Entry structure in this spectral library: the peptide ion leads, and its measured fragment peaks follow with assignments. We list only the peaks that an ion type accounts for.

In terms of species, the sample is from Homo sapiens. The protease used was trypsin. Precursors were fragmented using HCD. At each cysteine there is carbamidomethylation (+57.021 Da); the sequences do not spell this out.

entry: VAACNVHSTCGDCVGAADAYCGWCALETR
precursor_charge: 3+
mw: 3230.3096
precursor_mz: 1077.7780
masses: [101.07, 110.07, 129.07, 133.04, 136.08, 143.12, 158.09, 159.09, 171.11, 175.12, 187.07, 200.10, 218.06, 232.07, 242.15, 258.11, 276.17, 315.13, 333.09, 404.14, 405.21, 518.30, 589.33, 636.76, 716.78, 749.36, 752.35, 935.44, 992.46, 1152.49, 1272.50, 1315.55, 1501.61]
heights: [18, 20, 19, 63, 53, 31, 7, 16, 51, 56, 16, 17, 19, 9, 24, 24, 100, 17, 16, 17, 59, 41, 48, 16, 18, 85, 22, 28, 97, 74, 19, 34, 15]
assignment: ["int(GA-CO)", "imm H", "int(GA)", "imm C(cam)", "imm Y", "a2", "y1-NH3", "imm W", "b2", "y1", "int(AD)", "int(GAA)", "int(CG)", "int(AC)", "b3", "int(AAD)", "y2", "int(GAAD)", "int(CGD)", "int(CGW)", "y3", "y4", "y5", "b12 2+", "b13 2+", "y6", "b7", "y7", "y8", "y9", "b12", "y10", "y12"]
Assignment confidence: 99%

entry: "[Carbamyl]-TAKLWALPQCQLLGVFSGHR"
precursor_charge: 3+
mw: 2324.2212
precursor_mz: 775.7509
masses: [175.12, 226.12, 258.12, 289.10, 300.17, 327.17, 344.19, 371.21, 386.15, 456.23, 457.28, 514.21, 603.30, 627.29, 697.37, 702.36, 714.39, 741.37, 749.88, 750.38, 806.43, 806.92, 810.45, 827.47, 841.94, 872.47, 926.48, 934.97, 985.55, 1113.62, 1273.64, 1498.75]
heights: [22, 29, 14, 5, 14, 18, 57, 19, 13, 18, 10, 17, 37, 17, 7, 15, 12, 13, 90, 100, 24, 29, 7, 12, 11, 42, 5, 16, 24, 15, 27, 42]
assignment: ["y1", "int(PQ)", "int(WA)", "int(QC)", "int(LW)", "b3-NH3", "b3", "int(LWA)", "int(PQC)", "y4", "b4", "int(PQCQ)", "y5", "int(PQCQL)", "b6-NH3", "y6", "b6", "y7-H2O", "y13 2+", "y13 2+ M+1", "y14 2+", "y14 2+ M+1", "b7-NH3", "b7", "y15 2+", "y8", "y16-NH3 2+", "y16 2+", "y9", "y10", "y11", "y13"]
Assignment confidence: 98%

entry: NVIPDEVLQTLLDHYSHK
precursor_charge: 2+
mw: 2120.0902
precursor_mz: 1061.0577
masses: [147.11, 186.12, 213.09, 214.12, 225.10, 284.17, 310.17, 327.20, 342.13, 371.20, 441.20, 455.21, 534.26, 554.28, 671.32, 786.35, 888.95, 897.95, 899.44, 954.50, 955.00, 1012.51, 1052.53, 1113.57, 1223.62, 1241.62, 1354.72, 1453.78, 1697.86, 1777.88, 1794.90]
heights: [2, 71, 5, 100, 3, 4, 3, 41, 20, 5, 20, 4, 3, 10, 22, 13, 11, 56, 22, 12, 25, 5, 13, 21, 3, 12, 21, 5, 5, 5, 73]
assignment: ["y1", "a2", "int(PD)", "b2", "int(SH)", "y2", "b3-NH3", "b3", "int(PDE)", "y3", "int(PDEV)", "int(IPDE)", "y4", "int(PDEVL)", "y5", "y6", "y15-H2O 2+", "y15 2+", "y7", "y16 2+", "y16 2+ M+1", "y8", "p-NH3 2+", "y9", "y10-H2O", "y10", "y11", "y12", "y14", "y15-NH3", "y15"]
Assignment confidence: 99%

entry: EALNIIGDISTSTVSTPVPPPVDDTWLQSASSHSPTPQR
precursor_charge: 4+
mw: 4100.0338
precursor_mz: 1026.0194
masses: [400.23, 410.20, 411.19, 428.21, 506.26, 513.30, 523.29, 524.28, 541.30, 598.33, 621.28, 636.37, 637.36, 654.39, 685.36, 736.02, 736.35, 768.37, 822.41, 826.43, 909.45, 939.52, 996.48, 1055.01, 1067.52, 1103.52, 1104.03, 1143.04, 1143.55, 1152.06, 1201.58, 1250.13, 1282.60, 1297.65, 1344.16, 1344.67, 1395.70, 1682.83, 1797.86, 1798.85]
heights: [4, 6, 4, 10, 5, 2, 11, 6, 14, 8, 7, 5, 5, 8, 10, 5, 7, 31, 2, 5, 4, 6, 4, 5, 2, 10, 18, 5, 7, 100, 2, 17, 2, 6, 4, 10, 4, 6, 2, 4]
assignment: ["y3", "b4-H2O", "b4-NH3", "b4", "int(PPPVD)", "a5", "b5-H2O", "b5-NH3", "b5", "y5", "int(PPPVDD)", "b6-H2O", "b6-NH3", "b6", "y6", "y20 3+", "y20 3+ M+1", "y21 3+", "y7", "b8", "y8", "b9", "y9", "y19 2+", "y10", "y20 2+", "y20 2+ M+1", "y21-H2O 2+", "y21-NH3 2+", "y21 2+", "y22 2+", "y23 2+", "y12", "b13-H2O", "y25 2+", "y25 2+ M+1", "y13", "y15", "y16", "y16 M+1"]
Assignment confidence: 99%